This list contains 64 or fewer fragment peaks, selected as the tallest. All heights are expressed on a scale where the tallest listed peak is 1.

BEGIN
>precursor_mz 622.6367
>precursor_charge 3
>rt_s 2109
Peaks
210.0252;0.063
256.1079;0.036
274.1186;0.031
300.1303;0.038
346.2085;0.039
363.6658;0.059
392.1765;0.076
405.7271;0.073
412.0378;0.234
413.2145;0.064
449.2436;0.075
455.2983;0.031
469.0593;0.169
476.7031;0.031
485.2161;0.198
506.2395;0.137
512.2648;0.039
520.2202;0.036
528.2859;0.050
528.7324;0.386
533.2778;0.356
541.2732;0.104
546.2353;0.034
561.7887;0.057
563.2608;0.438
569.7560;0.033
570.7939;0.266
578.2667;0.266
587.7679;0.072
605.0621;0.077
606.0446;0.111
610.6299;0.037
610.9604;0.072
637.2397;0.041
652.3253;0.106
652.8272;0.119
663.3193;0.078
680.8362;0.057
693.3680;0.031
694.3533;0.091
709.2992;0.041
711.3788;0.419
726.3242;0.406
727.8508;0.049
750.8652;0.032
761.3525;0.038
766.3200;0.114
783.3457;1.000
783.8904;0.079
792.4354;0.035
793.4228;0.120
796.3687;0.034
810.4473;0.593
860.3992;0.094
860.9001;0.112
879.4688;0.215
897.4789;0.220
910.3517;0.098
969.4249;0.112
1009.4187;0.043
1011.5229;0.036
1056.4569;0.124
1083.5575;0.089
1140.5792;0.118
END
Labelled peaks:
346.2085 → y3
506.2395 → y4
563.2608 → y5
726.3242 → y6
363.6658 → y6(2+)
783.3457 → y7
392.1765 → y7(2+)
969.4249 → y8
485.2161 → y8(2+)
1056.4569 → y9
528.7324 → y9(2+)
578.2667 → y10(2+)
663.3193 → y12(2+)
783.8904 → y14(2+)
300.1303 → b3
413.2145 → b4
541.2732 → b5
711.3788 → b7
810.4473 → b8
897.4789 → b9
1083.5575 → b10
1140.5792 → b11
546.2353 → y5-NH3
709.2992 → y6-NH3
766.3200 → y7-NH3
476.7031 → y8-NH3(2+)
520.2202 → y9-NH3(2+)
569.7560 → y10-NH3(2+)
693.3680 → b7-H2O
694.3533 → b7-NH3
792.4354 → b8-H2O
793.4228 → b8-NH3
879.4688 → b9-H2O
256.1079 → int SW-H2O
274.1186 → int SW
Proposed peptide: NGQLQGIVSWGYGC(cam)AQK (confidence 0.99)
PTMs: carbamidomethylation on C14 | Molecular formula: C81H124N24O25S | Intensity explained: 69% | Backbone bonds with an ion: 11 of 16 | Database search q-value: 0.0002 | Precursor neutral mass: 1864.888 Da | Cleavage: one end was not made by the enzyme | Residues whose order the peaks leave open: N1-Q3, G6-I7, A15-K17

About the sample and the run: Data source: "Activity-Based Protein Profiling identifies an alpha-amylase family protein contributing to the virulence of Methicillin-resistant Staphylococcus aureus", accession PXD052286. The specimen is from Staphylococcus aureus. enzyme=trypsin. Instrument used: LTQ Orbitrap. Fragmentation used: CID.